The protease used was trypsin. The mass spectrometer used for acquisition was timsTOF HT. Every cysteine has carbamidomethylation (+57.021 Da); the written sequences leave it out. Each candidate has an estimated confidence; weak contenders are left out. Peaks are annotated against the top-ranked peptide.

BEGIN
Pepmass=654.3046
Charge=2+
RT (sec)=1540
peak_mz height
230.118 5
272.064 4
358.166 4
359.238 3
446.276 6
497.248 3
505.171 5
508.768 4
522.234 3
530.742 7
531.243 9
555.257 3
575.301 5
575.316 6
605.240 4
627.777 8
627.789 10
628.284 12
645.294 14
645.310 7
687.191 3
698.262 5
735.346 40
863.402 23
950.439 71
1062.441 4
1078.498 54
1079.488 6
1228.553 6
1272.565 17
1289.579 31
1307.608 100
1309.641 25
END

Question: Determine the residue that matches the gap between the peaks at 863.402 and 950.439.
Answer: The observed gap, 87.037, agrees with the residue mass of serine (S), 87.032.

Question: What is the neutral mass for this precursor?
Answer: It is 1306.595 Da, since (m/z − 1.00728) × 2 gives that value.

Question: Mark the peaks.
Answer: 359.238 is y3; 446.276 is y4; 575.316 is y5; 735.346 is y6; 863.402 is y7; 950.439 is y8; 1078.498 is y9; 358.166 is b3; 1062.441 is b9; 530.742 is y9-H2O^2+; 531.243 is y9-NH3^2+; 555.257 is b5-H2O; 645.294 is parent-H2O^2+; 1307.608 is parent; 505.171 is int(SQCE)

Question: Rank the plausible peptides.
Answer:
  TQQSQCESLAR 0.99

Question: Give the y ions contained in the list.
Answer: y3, y4, y5, y6, y7, y8 and y9.